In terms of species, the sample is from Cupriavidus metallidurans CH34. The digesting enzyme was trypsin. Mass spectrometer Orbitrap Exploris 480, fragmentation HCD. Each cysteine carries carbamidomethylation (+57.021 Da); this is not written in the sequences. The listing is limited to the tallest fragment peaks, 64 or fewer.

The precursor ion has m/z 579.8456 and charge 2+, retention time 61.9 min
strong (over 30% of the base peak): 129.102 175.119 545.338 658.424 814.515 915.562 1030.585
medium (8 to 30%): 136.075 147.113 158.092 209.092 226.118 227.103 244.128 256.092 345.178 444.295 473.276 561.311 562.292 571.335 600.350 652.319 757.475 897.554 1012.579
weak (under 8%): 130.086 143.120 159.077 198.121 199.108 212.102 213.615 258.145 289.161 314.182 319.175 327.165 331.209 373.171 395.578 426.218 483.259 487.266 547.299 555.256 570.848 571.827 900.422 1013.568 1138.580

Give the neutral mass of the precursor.
That works out to 1157.677 Da: (m/z − 1.00728) × 2.

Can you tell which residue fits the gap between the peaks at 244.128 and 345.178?
For a gap of 101.050, the match is threonine (T), with residue mass 101.048.

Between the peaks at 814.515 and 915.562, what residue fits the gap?
Gap 101.047: threonine (T), residue mass 101.048.

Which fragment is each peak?
175.119 [y1 +R] | 331.209 [y3 +GV] | 444.295 [y4 +L] | 545.338 [y5 +T] | 658.424 [y6 +I] | 814.515 [y8 +GV] | 915.562 [y9 +T] | 1030.585 [y10 +D] | 244.128 [b2 +KD] | 345.178 [b3 +T] | 158.092 [y1-NH3] | 314.182 [y3-NH3] | 897.554 [y9-H2O] | 1012.579 [y10-H2O] | 1013.568 [y10-NH3] | 226.118 [b2-H2O] | 227.103 [b2-NH3] | 327.165 [b3-H2O] | 483.259 [b5-H2O] | 570.848 [prec-H2O^2] | 571.335 [prec-NH3^2] | 159.077 [internal-TG] | 258.145 [internal-TGV] | 373.171 [internal-DTGV]

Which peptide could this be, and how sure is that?
  KDTGVITLGVR (99%)